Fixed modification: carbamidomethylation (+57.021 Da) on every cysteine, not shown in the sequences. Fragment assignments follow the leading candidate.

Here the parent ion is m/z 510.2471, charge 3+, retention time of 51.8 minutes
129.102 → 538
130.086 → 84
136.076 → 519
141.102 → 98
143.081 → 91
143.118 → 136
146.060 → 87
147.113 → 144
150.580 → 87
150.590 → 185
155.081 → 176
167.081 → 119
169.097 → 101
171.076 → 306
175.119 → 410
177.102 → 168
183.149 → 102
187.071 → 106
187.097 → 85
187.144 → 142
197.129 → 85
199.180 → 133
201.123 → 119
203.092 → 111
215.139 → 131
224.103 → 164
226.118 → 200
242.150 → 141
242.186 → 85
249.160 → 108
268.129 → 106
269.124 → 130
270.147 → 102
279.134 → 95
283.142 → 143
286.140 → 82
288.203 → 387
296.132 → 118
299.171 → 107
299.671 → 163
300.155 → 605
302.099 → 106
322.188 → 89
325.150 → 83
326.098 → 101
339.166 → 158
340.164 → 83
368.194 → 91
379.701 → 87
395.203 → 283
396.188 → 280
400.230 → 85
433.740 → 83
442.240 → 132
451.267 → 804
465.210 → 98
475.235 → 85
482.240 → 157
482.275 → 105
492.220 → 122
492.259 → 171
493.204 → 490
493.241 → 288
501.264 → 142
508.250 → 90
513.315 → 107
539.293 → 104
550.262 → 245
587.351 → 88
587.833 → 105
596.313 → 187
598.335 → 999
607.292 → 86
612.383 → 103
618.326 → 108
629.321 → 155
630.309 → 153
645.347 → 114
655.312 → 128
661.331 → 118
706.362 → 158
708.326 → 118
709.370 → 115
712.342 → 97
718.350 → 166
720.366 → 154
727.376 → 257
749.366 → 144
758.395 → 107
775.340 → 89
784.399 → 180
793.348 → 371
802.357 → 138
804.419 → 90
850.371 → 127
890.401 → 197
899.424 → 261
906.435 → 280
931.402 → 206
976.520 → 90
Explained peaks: 175.119 (y1); 288.203 (y2); 451.267 (y3); 598.335 (y4); 299.671 (y4++); 727.376 (y5); 784.399 (y6); 899.424 (y7); 708.326 (y12++); 242.186 (b2); 501.264 (b5); 630.309 (b6); 802.357 (b8); 931.402 (b9); 709.370 (y5-H2O); 302.099 (internal GN(deam)E); 136.076 (imm Y)
Proposed peptide: IKSGN(deam)EN(deam)GEFYLR
Probability correct: 0.95
Other possibilities: n/a
Modified residues: deamidation on N5 and deamidation on N7 | Theoretical neutral mass: 1527.7205 Da | Matched intensity: 29% | Cleavages seen: 10 of 12 | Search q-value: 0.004 | From protein: EGF-containing fibulin-like extracellular matrix protein 1 (EFEMP1, Q12805) | Position in protein: 428-440 | Species: Homo sapiens | Observed mass: 1527.719 Da | Residues the ladder does not order: S3-N5

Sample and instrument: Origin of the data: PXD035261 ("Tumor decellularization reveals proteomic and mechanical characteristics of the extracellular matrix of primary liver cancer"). The analysed material came from Homo sapiens. The study characterizes the extracellular matrix of primary liver cancers (hepatocellular carcinoma and cholangiocarcinoma) by decellularizing tumor and adjacent liver tissue and profiling the matrix proteome, alongside mechanical testing. Tumor and adjacent non-tumor matrix scaffolds from patients were analyzed by label-free proteomics, some with repeat injections. Enzyme used for proteolysis: trypsin. These are HCD spectra acquired on Orbitrap Fusion Lumos.